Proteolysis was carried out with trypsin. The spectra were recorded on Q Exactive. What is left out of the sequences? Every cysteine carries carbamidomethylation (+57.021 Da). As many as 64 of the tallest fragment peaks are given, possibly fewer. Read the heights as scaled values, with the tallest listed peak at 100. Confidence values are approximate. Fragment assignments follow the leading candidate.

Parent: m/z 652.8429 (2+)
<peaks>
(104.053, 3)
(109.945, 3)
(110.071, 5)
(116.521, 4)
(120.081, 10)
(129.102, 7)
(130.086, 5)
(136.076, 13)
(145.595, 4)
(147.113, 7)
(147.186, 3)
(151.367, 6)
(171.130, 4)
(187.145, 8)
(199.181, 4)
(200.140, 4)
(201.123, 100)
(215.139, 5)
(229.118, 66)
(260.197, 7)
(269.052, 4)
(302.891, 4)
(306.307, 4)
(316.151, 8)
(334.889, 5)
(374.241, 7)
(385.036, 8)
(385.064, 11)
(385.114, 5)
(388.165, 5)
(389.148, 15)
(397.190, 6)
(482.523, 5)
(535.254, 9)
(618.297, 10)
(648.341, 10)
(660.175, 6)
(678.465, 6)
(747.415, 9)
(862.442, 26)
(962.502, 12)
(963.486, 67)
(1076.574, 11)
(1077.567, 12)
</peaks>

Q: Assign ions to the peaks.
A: 147.113 y1+; 260.197 y2+; 535.254 y4+; 648.341 y5+; 747.415 y6+; 862.442 y7+; 963.486 y8+; 1076.574 y9+; 229.118 b2+; 129.102 y1-H2O+; 130.086 y1-NH3+; 201.123 a2+; 187.145 internal-IT-CO; 215.139 internal-IT; 316.151 internal-TDV; 389.148 internal-LCN[Deamidated]

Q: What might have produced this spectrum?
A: DLITDVLCN[Deamidated]IK
Posterior probability: 98%
Lower-ranked matches: none

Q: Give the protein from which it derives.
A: HPF/RaiA family ribosome-associated protein (FUT82_00310, A0A0B7H088, Treponema phagedenis), residues 32 to 42.